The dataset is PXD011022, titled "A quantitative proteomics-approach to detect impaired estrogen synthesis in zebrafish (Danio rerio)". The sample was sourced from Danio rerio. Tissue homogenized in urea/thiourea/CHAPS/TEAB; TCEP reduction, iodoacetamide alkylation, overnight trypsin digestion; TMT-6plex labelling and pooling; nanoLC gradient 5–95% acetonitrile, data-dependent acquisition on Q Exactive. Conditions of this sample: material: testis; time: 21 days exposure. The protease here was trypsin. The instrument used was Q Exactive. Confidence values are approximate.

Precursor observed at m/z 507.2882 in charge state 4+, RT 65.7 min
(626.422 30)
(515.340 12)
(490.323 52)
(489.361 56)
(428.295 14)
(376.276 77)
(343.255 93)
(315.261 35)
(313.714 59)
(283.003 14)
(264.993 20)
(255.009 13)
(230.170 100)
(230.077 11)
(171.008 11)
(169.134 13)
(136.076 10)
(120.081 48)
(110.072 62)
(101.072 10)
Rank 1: (+229.16)-LFQEDNDLPVHLK(+229.16) (90%)
PTMs: a TMT 6/10/11-plex tag on the N-terminus and a TMT 6/10/11-plex tag on K13; Chemical formula: C87[13C]8H150N20[15N]2O26; Theoretical neutral mass: 2025.1301 Da; Mass error: -3.1 ppm; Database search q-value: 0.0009; Source protein: Cytochrome c oxidase subunit 7A2, mitochondrial (cox7a2a, Q504B4); Observed mass: 2025.124 Da; Stretches of unproven order: Q3-V10
Fragment ions: y1 = 376.276 | y2 = 489.361 | y3 = 626.422 | y3^2 = 313.714 | b1 = 343.255 | b2 = 490.323 | a1 = 315.261 | internal-DN = 230.077 | imm Q = 101.072 | imm H = 110.072 | imm F = 120.081 | whole tag = 230.170